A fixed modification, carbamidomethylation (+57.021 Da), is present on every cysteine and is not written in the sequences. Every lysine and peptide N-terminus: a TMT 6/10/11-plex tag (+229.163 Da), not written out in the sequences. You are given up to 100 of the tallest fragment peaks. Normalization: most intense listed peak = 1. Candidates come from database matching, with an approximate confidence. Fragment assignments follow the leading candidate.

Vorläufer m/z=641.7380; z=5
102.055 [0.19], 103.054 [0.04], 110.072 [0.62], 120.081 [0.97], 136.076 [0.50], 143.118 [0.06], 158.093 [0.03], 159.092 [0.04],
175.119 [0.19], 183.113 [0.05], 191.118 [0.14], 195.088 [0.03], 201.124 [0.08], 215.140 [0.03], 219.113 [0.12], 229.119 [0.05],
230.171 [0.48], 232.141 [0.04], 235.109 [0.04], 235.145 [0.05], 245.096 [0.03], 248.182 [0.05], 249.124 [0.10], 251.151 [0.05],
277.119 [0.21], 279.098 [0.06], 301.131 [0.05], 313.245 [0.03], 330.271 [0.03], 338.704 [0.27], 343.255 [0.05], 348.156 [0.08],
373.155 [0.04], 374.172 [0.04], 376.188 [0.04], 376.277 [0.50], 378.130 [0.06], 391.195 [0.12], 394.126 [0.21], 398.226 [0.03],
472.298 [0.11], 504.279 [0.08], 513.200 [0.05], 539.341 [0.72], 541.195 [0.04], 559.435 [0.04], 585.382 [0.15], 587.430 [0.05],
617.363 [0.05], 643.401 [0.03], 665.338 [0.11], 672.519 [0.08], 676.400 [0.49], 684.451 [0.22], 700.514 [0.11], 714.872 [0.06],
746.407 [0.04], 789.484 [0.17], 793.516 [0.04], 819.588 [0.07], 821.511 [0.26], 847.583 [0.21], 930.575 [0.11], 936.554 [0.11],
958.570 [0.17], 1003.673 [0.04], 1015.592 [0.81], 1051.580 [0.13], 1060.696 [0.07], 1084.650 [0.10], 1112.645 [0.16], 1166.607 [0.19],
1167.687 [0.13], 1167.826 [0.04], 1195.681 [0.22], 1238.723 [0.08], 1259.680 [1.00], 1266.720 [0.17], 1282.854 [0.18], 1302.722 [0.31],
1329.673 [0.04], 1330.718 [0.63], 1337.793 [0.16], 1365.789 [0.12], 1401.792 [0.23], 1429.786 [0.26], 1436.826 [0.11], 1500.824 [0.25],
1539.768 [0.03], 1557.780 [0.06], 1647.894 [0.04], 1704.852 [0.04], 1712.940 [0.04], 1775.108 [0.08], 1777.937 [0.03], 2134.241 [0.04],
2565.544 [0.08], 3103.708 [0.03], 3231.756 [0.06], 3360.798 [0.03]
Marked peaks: y1 +K (376.277) | y2 +Y (539.341) | y3 +H (676.400) | y3++ (338.704) | y4 +L (789.484) | y5 +F (936.554) | y6 +D (1051.580) | y7 +D (1166.607) | y8 +Y (1329.673) | y8++ (665.338) | y9++ +V (714.872) | y10 +E (1557.780) | y11 +F (1704.852) | b1 +L (343.255) | b2 +E (472.298) | b3 +L (585.382) | b4 +V (684.451) | b5 +H (821.511) | b6 +H (958.570) | b7 +G (1015.592) | b8 +P (1112.645) | b9 +M[Oxidation] (1259.680) | b10 +A (1330.718) | b11 +V (1429.786) | b12 +A (1500.824) | b13 +F (1647.894) | y10-H2O (1539.768) | b9-CH4SO (1195.681) | b10-CH4SO (1266.720) | b11-CH4SO (1365.789) | b12-CH4SO (1436.826) | b14-CH4SO (1712.940) | a5 (793.516) | a6 (930.575) | a8 (1084.650) | a10 (1302.722) | a11 (1401.792) | int(AF-CO) (191.118) | int(HG) (195.088) | int(EV-CO) (201.124) | int(AF) (219.113) | int(EV) (229.119) | int(PM[Oxidation]) (245.096) | int(FE-CO) (249.124) | int(LH) (251.151) | int(FE) (277.119) | int(YD) (279.098) | int(HY) (301.131) | int(AFE) (348.156) | int(GPM[Oxidation]A) (373.155) | int(FEV) (376.188) | int(DDF) (378.130) | int(YDD) (394.126) | int(YDDF) (541.195) | immonium E (102.055) | immonium H (110.072) | immonium F (120.081) | immonium Y (136.076) | intact tag (230.171)
Likeliest peptide: LELVHHGPM[Oxidation]AVAFEVYDDFLHYK
Assignment confidence: firm
Calculated mass: 3203.6520 Da
Matched intensity: 82%
Source protein: Dipeptidyl peptidase 1 (CTSC, P53634)
Organism: Homo sapiens
Neutral mass: 3203.654 Da
Residues the ladder does not order: none

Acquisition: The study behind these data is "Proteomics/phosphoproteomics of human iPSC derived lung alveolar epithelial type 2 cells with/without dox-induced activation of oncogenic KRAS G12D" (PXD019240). The sample was sourced from Homo sapiens. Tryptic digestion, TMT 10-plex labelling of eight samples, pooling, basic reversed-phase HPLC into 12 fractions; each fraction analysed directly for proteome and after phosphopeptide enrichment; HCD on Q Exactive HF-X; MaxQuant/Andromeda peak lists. Recorded for this sample: strain: iPSC line with NKX2-1 GFP and SFTPC tdTomato reporters; material: iPSC-derived alveolar epithelial type 2 cells; genotype: doxycycline-inducible KRAS G12D in AAVS1; extract: whole proteome; tmt mix: doxycycline vs vehicle. Enzyme used for proteolysis: trypsin. Source instrument: Q Exactive HF-X. The peak lists were processed by MaxQuant, which moves fragments of known charge to their 1+ m/z.